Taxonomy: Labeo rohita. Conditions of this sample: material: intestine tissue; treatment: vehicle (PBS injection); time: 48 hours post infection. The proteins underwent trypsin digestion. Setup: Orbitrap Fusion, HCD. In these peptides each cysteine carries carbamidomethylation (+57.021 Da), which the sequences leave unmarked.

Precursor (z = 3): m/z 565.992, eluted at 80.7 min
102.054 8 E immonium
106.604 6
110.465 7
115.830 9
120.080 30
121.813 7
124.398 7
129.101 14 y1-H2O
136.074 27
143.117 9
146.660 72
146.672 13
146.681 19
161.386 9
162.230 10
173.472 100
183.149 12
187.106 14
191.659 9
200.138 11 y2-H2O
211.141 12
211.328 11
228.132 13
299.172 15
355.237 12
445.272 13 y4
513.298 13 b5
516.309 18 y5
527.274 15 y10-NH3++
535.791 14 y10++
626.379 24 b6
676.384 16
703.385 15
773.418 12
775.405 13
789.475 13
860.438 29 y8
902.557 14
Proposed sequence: TGLQLLPLSEQAINAK
Assignment confidence: 90%
Modified residues: none
Elemental formula: C75H130N20O24
Bond coverage: 5 of 15
Order not fixed by the main ion series: T1-L5, P7-L8, S9-Q11, I13-K16